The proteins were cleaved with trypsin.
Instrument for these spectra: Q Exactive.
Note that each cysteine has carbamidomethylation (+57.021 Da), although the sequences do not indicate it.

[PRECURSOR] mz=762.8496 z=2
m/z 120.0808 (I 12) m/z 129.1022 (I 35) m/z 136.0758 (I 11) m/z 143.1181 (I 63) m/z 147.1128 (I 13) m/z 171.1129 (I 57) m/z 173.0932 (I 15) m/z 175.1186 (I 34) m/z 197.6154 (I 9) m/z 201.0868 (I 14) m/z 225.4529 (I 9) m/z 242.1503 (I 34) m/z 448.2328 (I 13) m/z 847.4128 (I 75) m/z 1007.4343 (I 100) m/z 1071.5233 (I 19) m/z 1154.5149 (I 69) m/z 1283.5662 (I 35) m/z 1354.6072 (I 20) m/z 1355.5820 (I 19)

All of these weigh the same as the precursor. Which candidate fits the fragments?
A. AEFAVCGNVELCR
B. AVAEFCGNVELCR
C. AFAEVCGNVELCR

It's B: AVAEFCGNVELCR.

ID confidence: firm
Peak annotations:
120.0808 → Imm-F
143.1181 → a2
171.1129 → b2
173.0932 → internal AE-CO
175.1186 → y1
201.0868 → internal AE
242.1503 → b3
448.2328 → y3
847.4128 → y7
1007.4343 → y8
1154.5149 → y9
1283.5662 → y10
1354.6072 → y11